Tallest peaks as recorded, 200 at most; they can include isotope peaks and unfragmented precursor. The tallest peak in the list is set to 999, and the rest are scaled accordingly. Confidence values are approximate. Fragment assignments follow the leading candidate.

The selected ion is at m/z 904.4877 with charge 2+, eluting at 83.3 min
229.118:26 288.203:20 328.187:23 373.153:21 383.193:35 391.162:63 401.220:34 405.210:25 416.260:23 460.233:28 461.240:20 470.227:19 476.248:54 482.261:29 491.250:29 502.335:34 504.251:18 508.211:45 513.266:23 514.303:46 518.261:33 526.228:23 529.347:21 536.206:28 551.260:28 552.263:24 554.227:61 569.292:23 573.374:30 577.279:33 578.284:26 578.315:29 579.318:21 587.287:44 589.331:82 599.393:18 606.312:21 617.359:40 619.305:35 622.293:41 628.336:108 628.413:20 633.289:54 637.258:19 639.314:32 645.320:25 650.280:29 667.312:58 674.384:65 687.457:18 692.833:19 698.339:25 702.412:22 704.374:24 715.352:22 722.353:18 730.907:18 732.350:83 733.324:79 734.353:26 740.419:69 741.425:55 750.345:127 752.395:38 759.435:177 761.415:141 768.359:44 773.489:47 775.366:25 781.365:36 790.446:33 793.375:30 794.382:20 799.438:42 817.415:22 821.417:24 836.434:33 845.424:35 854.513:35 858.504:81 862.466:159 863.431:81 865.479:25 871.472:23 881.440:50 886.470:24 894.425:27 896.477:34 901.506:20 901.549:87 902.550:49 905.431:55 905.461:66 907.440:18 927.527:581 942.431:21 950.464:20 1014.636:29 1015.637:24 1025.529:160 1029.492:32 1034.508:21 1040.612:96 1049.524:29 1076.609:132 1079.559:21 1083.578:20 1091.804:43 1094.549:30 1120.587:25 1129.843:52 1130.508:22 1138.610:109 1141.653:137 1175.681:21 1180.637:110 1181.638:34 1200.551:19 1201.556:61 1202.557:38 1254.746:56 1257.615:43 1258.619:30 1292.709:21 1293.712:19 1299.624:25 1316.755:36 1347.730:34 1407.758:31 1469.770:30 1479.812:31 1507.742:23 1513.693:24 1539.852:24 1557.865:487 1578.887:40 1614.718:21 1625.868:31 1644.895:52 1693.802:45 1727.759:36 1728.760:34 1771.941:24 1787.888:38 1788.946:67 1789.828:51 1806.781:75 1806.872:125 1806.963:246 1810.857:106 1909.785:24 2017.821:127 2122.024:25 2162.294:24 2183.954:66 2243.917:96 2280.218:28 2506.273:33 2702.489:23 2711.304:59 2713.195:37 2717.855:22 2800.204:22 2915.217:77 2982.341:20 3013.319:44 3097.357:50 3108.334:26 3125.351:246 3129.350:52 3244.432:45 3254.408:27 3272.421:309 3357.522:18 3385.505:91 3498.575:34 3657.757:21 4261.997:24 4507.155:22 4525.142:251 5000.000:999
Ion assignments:
589.331  y6
702.412  y7 +L
759.435  y8 +G
858.504  y9 +V
1076.609  y11 +FA
1175.681  y12 +V
1347.730  y14 +GD
730.907  y15 2+ +L
1557.865  y16 +P
1644.895  y17 +S
518.261  b5
633.289  b6 +D
732.350  b7 +V
950.464  b9 +FA
1049.524  b10 +V
514.303  y5-H2O
1539.852  y16-H2O
Top candidate: YSPLGDVFAVGLGNGTIK (confidence 90%)
Mods: none
Bond coverage: 11 of 17
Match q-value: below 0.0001
Neutral mass: 1806.961 Da
Looks chimeric with: YITEVGTMNVFMC[+57.0215]IK (2+, m/z 903.44): b5 606.312, y5 698.339, y10 1200.551, y11 1299.624

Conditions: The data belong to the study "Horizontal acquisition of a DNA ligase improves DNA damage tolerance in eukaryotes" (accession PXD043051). The biological material was derived from Adineta vaga. Sample details: material: whole animal soluble protein extract. Proteolytic enzyme: trypsin. The data come from timsTOF Pro.